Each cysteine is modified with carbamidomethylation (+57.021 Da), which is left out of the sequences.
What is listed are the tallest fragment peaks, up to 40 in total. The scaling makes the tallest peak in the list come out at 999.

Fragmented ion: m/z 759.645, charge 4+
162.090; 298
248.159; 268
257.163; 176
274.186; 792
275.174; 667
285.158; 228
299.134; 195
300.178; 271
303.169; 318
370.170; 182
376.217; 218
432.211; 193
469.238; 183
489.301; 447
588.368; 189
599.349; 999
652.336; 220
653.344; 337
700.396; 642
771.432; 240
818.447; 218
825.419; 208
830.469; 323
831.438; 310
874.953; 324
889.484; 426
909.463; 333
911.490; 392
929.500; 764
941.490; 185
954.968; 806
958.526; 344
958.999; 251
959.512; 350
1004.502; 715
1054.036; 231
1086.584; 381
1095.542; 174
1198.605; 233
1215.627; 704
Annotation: 274.186 y_2 | 299.134 b_3 | 300.178 y_5^2 | 370.170 b_4 | 469.238 b_5 | 599.349 y_5 | 700.396 y_6 | 771.432 y_7 | 818.447 b_8 | 825.419 b_16^2 | 874.953 b_17^2 | 889.484 b_9 | 911.490 y_9-H2O | 929.500 y_9 | 954.968 b_18^2 | 1004.502 b_19^2 | 1054.036 b_20^2
Top candidate: [Acetyl]-AQGAVIHVAPEQPTHAVCVVGTATPLDVR
Conf.: 0.99
Runners-up: none in contention
Molecular formula: C132H215N39O41S
Calculated monoisotopic mass: 3034.5658 Da
Share of listed intensity explained: 52%
Bonds covered: 14 of 28
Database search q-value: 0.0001
Organism: Mus musculus
Measured neutral mass: 3034.551 Da
Order not fixed by the main ion series: A1-G3, I6-V8, P10-A16, G21-T22, P25-D27, V28-R29

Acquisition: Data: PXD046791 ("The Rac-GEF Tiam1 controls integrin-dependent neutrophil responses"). The sample comes from Mus musculus. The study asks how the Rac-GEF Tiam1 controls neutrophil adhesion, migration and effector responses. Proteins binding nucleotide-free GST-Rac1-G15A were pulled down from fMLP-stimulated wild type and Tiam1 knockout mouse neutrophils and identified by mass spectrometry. Recorded for this sample: material: neutrophils; treatment: fMLP; bait GST-Rac1-G15A; extract: GST-Rac1-G15A pull-down, high-pH reversed-phase fractions. The enzyme used for digestion was trypsin. The fragmentation method was HCD, and the measurements were made on Orbitrap Fusion Lumos.